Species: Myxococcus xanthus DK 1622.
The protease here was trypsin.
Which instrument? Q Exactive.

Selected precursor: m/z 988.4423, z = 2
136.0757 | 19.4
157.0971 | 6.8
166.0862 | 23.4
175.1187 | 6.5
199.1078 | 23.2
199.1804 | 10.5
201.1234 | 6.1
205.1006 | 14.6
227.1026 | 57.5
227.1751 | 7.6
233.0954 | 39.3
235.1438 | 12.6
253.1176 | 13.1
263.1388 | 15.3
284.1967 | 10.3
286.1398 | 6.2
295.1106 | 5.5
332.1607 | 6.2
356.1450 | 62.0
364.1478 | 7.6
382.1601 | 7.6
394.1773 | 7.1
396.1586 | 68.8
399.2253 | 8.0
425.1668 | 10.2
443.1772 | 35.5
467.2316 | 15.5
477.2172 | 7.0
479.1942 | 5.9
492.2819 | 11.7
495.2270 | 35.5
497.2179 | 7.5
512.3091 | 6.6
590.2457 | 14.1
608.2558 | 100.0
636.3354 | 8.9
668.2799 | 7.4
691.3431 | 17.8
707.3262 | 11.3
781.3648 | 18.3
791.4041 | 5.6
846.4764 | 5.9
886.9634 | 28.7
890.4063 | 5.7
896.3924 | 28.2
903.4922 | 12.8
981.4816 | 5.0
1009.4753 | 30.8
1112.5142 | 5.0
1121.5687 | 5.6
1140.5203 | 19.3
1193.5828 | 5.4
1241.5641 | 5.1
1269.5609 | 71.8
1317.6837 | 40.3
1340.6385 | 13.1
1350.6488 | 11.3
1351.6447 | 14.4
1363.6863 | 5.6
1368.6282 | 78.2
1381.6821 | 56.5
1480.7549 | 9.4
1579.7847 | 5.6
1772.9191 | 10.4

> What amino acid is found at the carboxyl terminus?
The residue is phenylalanine (F).

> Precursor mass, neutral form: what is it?
1974.870 Da, the result of (m/z minus 1.00728) times 2.

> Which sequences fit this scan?
MVEHGNLDLMEVPEESF
Chance of being right: 99%

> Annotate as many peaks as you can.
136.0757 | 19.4 ?
157.0971 | 6.8 ?
166.0862 | 23.4 y1
175.1187 | 6.5 ?
199.1078 | 23.2 ?
199.1804 | 10.5 ?
201.1234 | 6.1 ?
205.1006 | 14.6 ?
227.1026 | 57.5 ?
227.1751 | 7.6 ?
233.0954 | 39.3 ?
235.1438 | 12.6 ?
253.1176 | 13.1 y2
263.1388 | 15.3 ?
284.1967 | 10.3 ?
286.1398 | 6.2 ?
295.1106 | 5.5 ?
332.1607 | 6.2 a3
356.1450 | 62.0 int(PEE)
364.1478 | 7.6 y3-H2O
382.1601 | 7.6 y3
394.1773 | 7.1 ?
396.1586 | 68.8 ?
399.2253 | 8.0 ?
425.1668 | 10.2 ?
443.1772 | 35.5 int(PEES)
467.2316 | 15.5 ?
477.2172 | 7.0 ?
479.1942 | 5.9 ?
492.2819 | 11.7 ?
495.2270 | 35.5 ?
497.2179 | 7.5 b4
512.3091 | 6.6 ?
590.2457 | 14.1 y5-H2O
608.2558 | 100.0 y5
636.3354 | 8.9 ?
668.2799 | 7.4 b6
691.3431 | 17.8 ?
707.3262 | 11.3 y6
781.3648 | 18.3 b7
791.4041 | 5.6 ?
846.4764 | 5.9 ?
886.9634 | 28.7 ?
890.4063 | 5.7 ?
896.3924 | 28.2 b8
903.4922 | 12.8 ?
981.4816 | 5.0 a9
1009.4753 | 30.8 b9
1112.5142 | 5.0 ?
1121.5687 | 5.6 ?
1140.5203 | 19.3 b10
1193.5828 | 5.4 ?
1241.5641 | 5.1 a11
1269.5609 | 71.8 b11
1317.6837 | 40.3 ?
1340.6385 | 13.1 a12
1350.6488 | 11.3 ?
1351.6447 | 14.4 ?
1363.6863 | 5.6 ?
1368.6282 | 78.2 b12
1381.6821 | 56.5 ?
1480.7549 | 9.4 ?
1579.7847 | 5.6 ?
1772.9191 | 10.4 ?

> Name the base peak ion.
m/z 608.2558 is assigned as y5, that is, the last 5 residues (PEESF), charge 1+.

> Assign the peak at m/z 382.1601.
m/z 382.1601 corresponds to y3, i.e. the last 3 residues (ESF), charge 1+.

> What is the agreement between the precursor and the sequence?
Taking 988.4424 as the calculated m/z, the error equals -0.1 ppm.

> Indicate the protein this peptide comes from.
Acyl-CoA dehydrogenase (MXAN_0422, Q1DF80), residues 588 to 604.